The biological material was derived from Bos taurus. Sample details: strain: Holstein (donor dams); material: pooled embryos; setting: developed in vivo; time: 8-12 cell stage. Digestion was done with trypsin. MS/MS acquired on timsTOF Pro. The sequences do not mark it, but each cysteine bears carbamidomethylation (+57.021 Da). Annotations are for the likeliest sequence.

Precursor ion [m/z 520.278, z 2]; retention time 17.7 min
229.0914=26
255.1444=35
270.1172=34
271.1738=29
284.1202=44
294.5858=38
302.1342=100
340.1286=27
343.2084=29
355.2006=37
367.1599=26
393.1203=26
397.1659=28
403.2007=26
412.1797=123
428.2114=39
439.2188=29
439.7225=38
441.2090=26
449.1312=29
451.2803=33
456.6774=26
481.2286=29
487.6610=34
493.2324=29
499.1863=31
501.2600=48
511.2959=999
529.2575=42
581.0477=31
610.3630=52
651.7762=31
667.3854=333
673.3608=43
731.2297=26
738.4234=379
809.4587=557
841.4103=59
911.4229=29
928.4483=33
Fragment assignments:
- 343.2084: y3 +APR
- 511.2959: y5 +PA
- 610.3630: y6 +V
- 667.3854: y7 +G
- 738.4234: y8 +A
- 809.4587: y9 +A
- 302.1342: b3 +TEA
- 529.2575: b6 +AGV
- 255.1444: y2-NH3
- 284.1202: b3-H2O
- 412.1797: b5-H2O
Putative peptide: TEAAGVPAAPR
Probability correct: 99%
PTMs: none
Calculated monoisotopic mass: 1038.5458 Da
Intensity explained: 74%
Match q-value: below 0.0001
Protein: Paralemmin 3 (PALM3, A0A3Q1LZW1)
Observed mass: 1038.541 Da
Residues the ladder does not order: T1-E2, P7-A8, A9-R11